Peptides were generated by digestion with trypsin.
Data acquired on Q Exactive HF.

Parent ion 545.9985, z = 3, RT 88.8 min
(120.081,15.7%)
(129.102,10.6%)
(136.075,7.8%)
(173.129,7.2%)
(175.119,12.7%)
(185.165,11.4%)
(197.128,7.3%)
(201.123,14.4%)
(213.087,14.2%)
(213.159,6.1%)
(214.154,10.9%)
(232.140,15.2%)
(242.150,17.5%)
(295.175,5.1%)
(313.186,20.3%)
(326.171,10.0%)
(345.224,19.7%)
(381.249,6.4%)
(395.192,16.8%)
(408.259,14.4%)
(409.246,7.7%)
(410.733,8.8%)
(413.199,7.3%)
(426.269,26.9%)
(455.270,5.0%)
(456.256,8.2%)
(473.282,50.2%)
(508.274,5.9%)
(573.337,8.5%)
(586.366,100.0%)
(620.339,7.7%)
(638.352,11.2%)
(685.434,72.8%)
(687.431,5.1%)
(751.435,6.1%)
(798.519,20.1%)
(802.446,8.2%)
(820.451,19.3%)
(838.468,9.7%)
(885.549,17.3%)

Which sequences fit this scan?
QIAIPDLSLVLQLGR
Est. probability: 0.99

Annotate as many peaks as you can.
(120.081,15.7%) ?
(129.102,10.6%) ?
(136.075,7.8%) ?
(173.129,7.2%) int(LS-CO)
(175.119,12.7%) y1
(185.165,11.4%) int(LV-CO)
(197.128,7.3%) ?
(201.123,14.4%) int(LS)
(213.087,14.2%) int(PD)
(213.159,6.1%) int(LV)
(214.154,10.9%) a2
(232.140,15.2%) y2
(242.150,17.5%) b2
(295.175,5.1%) b3-H2O
(313.186,20.3%) b3
(326.171,10.0%) int(IPD)
(345.224,19.7%) y3
(381.249,6.4%) ?
(395.192,16.8%) ?
(408.259,14.4%) b4-H2O
(409.246,7.7%) b4-NH3
(410.733,8.8%) ?
(413.199,7.3%) int(PDLS)
(426.269,26.9%) b4
(455.270,5.0%) y4-H2O
(456.256,8.2%) y4-NH3
(473.282,50.2%) y4
(508.274,5.9%) ?
(573.337,8.5%) ?
(586.366,100.0%) y5
(620.339,7.7%) b6-H2O
(638.352,11.2%) b6
(685.434,72.8%) y6
(687.431,5.1%) ?
(751.435,6.1%) b7
(798.519,20.1%) y7
(802.446,8.2%) ?
(820.451,19.3%) b8-H2O
(838.468,9.7%) b8
(885.549,17.3%) y8

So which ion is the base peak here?
m/z 586.366 is y5: the last 5 residues (LQLGR), charge 1+.

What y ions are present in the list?
y1, y2, y3, y4, y5, y6, y7 and y8.

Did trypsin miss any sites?
Missed cleavages: none.

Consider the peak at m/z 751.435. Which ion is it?
m/z 751.435 is assigned as b7, that is, the first 7 residues (QIAIPDL), charge 1+.